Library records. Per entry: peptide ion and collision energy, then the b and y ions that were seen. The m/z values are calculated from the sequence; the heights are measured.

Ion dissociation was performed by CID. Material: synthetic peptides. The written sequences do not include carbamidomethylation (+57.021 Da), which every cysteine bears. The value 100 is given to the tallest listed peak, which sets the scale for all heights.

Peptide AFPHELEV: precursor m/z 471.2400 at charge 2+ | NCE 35
219.113 29 b2
227.116 4 b4++
247.129 3 y2
291.637 1 b5++
316.166 4 b3
348.179 3 b6++
360.213 2 y3
362.187 11 y6++
412.701 69 b7++
435.721 8 y7++
453.224 23 b4
489.255 2 y4
582.267 3 b5
626.314 1 y5
695.351 23 b6
723.367 100 y6
824.394 62 b7

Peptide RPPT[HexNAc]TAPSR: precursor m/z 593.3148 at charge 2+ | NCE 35
175.119 5 y1
254.161 7 b2
359.204 1 y3
414.217 22 b6++
430.241 3 y4
462.743 16 b7++
466.738 3 y7++
515.264 55 y8++
531.289 2 y5
827.426 14 b6
835.416 1 y6
932.468 18 y7
1011.511 20 b8
1029.521 100 y8

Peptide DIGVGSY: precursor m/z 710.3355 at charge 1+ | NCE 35
229.118 11 b2
269.113 6 y2
286.140 25 b3
326.135 8 y3
385.208 70 b4
425.203 20 y4
442.230 40 b5
482.225 81 y5
529.262 100 b6
595.309 7 y6

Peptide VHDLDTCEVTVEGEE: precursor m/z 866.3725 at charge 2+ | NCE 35
277.103 2 y2
334.124 6 y3
463.167 31 y4
465.246 2 b4
562.235 17 y5
580.273 7 b5
585.758 2 b10++
635.293 2 b11++
663.283 55 y6
681.320 7 b6
699.814 9 b12++
728.325 8 b13++
762.352 11 y7
792.846 62 b14++
816.838 2 y14++
841.351 9 b7
891.394 5 y8
970.393 17 b8
1051.425 8 y9
1069.462 100 b9
1152.473 16 y10
1170.510 34 b10
1267.500 1 y11
1269.578 86 b11
1380.583 1 y12
1398.621 41 b12
1455.642 8 b13

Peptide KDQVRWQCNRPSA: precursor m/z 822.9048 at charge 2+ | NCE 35
274.140 1 y3
430.241 1 y4
471.256 1 b4
509.730 2 y8++
544.284 1 y5
551.267 4 b8++
587.780 1 y9++
627.357 3 b5
637.315 2 y10++
686.339 21 b10++
701.344 100 y11++
704.314 5 y6
734.865 3 b11++
758.857 11 y12++
778.381 37 b12++
813.437 37 b6
832.373 3 y7
941.495 3 b7
1018.452 10 y8
1215.569 3 b9
1401.680 3 y11
1516.707 1 y12

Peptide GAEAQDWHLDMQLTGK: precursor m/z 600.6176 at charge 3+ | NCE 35
204.134 1 y2
258.108 6 b3
305.182 2 y3
329.146 7 b4
418.266 2 y4
453.242 1 y8++
457.204 4 b5
521.771 16 y9++
546.325 16 y5
562.244 5 b10++
572.231 15 b6
614.811 34 y10++
627.764 2 b11++
672.324 44 y11++
677.365 5 y6
691.793 3 b12++
736.354 67 y12++
748.335 2 b13++
758.310 2 b7
771.872 100 y13++
792.392 3 y7
798.859 3 b14++
827.370 9 b15++
836.393 92 y14++
905.476 2 y8